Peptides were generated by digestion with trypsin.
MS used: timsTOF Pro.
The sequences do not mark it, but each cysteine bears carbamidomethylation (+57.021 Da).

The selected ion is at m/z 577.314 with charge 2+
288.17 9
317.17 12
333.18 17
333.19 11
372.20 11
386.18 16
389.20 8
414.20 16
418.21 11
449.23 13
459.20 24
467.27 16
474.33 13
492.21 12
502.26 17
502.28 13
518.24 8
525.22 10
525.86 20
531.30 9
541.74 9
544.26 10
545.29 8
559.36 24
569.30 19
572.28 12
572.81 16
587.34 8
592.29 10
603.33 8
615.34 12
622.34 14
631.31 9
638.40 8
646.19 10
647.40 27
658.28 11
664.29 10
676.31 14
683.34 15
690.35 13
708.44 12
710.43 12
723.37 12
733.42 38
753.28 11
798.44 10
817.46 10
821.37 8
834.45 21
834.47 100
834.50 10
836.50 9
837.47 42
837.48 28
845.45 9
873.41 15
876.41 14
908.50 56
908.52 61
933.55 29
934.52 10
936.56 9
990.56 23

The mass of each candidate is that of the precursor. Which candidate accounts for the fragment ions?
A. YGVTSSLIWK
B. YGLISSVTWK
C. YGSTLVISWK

Answer A: YGVTSSLIWK.

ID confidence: 99%
Fragment matches: {"333.19": "y2", "389.20": "internal TSSL", "467.27": "y8++", "559.36": "y4", "690.35": "b7-H2O", "733.42": "y6", "834.47": "y7", "933.55": "y8", "990.56": "y9"}